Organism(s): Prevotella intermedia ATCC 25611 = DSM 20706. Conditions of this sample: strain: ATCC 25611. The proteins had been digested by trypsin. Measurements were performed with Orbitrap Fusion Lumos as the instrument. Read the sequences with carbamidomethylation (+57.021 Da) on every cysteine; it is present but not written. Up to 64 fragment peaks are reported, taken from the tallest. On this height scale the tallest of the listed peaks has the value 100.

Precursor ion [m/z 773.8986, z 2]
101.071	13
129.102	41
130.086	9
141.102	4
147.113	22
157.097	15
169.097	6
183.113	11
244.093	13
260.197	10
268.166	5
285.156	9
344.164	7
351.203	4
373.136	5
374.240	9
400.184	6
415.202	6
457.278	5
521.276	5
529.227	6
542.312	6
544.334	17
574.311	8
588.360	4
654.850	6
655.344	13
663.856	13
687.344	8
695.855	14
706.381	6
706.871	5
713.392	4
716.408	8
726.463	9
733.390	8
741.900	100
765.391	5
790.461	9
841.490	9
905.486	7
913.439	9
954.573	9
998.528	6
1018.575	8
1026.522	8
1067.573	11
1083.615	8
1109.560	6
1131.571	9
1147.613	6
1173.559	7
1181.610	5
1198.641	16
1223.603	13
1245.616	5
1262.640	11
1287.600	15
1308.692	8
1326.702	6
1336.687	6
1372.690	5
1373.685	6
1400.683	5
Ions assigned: Q immonium = 101.071; a2 = 129.102; y1-NH3 = 130.086; y1 = 147.113; b2 = 157.097; internal-QD = 244.093; y2 = 260.197; b3 = 285.156; internal-QDE = 373.136; y3 = 374.240; b4 = 400.184; y4-CH4SO = 457.278; y4 = 521.276; b5 = 529.227; y9-CH4SO++ = 542.312; y9++ = 574.311; y11-CH4SO++ = 663.856; y11-NH3++ = 687.344; y11++ = 695.855; y6-CH4SO = 726.463; precursor-CH4SO++ = 741.900; precursor-NH3++ = 765.391; y6 = 790.461; y7-CH4SO = 841.490; y7 = 905.486; b8 = 913.439; y8-CH4SO = 954.573; a9 = 998.528; y8 = 1018.575; b9 = 1026.522; y9-CH4SO = 1083.615; b10-CH4SO = 1109.560; y9 = 1147.613; b10 = 1173.559; y10-CH4SO = 1198.641; b11-CH4SO = 1223.603; y10-NH3 = 1245.616; y10 = 1262.640; b11 = 1287.600; y11-CH4SO = 1326.702; b12-CH4SO = 1336.687; y11-H2O = 1372.690; y11-NH3 = 1373.685; b12 = 1400.683
Best match: GVQDEIDRLM(ox)NIK - 99%
Mods: oxidation on M10
Mass error: +0.4 ppm
Share of listed intensity explained: 77%
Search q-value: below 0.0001
From protein: succinate dehydrogenase (sdhA, A0A0S3UKA6)